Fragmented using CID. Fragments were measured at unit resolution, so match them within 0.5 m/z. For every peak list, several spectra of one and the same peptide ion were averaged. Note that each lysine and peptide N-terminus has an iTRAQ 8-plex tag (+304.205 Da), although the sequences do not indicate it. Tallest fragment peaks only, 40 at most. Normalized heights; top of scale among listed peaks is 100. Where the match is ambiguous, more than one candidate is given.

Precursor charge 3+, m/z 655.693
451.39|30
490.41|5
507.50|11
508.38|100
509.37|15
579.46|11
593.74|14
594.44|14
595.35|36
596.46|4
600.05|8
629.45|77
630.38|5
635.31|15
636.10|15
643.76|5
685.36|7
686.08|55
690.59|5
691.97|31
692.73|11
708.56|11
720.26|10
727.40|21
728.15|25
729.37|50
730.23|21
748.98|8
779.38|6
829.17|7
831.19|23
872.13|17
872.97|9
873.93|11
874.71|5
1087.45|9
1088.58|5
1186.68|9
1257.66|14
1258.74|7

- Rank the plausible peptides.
  IYEMMDVALSGK
Est. probability: 0.99
Also possible: n/a

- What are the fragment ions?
  451.39 y1, 490.41 y2-H2O, 508.38 y2, 509.37 y2 M+1, 593.74 b7(2+), 595.35 y3, 596.46 y3 M+1, 629.45 b8(2+), 686.08 b9(2+), 690.59 y4-H2O, 708.56 y4, 729.37 b10(2+), 748.98 b11-H2O(2+), 1087.45 b6, 1088.58 b6 M+1, 1186.68 b7, 1257.66 b8, 1258.74 b8 M+1

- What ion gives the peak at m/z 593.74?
  That peak, m/z 593.74, is b7(2+): the first 7 residues (IYEMMDV), charge 2+.

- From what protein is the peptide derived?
  Heat shock protein 90-6, mitochondrial (HSP90-6, F4JFN3), residues 752 to 763.

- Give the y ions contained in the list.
  y1, y2, y3 and y4.